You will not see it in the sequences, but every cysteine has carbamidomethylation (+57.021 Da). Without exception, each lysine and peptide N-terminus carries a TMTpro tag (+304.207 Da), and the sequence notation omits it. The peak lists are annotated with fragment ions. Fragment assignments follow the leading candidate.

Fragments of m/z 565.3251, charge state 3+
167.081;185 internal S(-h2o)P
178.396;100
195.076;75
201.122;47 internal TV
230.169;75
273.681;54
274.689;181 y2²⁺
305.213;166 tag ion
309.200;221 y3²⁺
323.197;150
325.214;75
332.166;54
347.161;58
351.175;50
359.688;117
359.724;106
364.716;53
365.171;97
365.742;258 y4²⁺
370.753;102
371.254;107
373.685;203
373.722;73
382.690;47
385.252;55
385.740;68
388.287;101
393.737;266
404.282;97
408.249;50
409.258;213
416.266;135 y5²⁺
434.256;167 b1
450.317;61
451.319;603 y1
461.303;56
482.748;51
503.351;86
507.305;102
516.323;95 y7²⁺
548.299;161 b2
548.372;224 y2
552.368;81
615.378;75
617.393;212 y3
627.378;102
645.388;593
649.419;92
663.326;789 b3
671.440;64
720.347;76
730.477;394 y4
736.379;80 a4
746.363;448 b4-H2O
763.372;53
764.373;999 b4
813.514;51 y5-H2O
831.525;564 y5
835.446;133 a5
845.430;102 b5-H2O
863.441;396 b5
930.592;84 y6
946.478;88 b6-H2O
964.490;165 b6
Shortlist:
  ENDTVTIS(-h2o)PK (confidence 0.90)
Error: -0.5 ppm; Share of listed intensity explained: 64%; Cleavages seen: 9 of 9; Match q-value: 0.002; Protein: Transcription factor 20 (TCF20, Q9UGU0); Protein's organism: Homo sapiens; Neutral mass: 1692.953 Da

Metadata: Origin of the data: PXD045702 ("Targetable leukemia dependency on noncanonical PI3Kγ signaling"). The material is from Homo sapiens. Conditions of this sample: extract: phosphopeptide enrichment (Fe-NTA). Digestion protease: trypsin. The mass spectrometer used was Orbitrap Fusion Lumos, with HCD as the fragmentation method.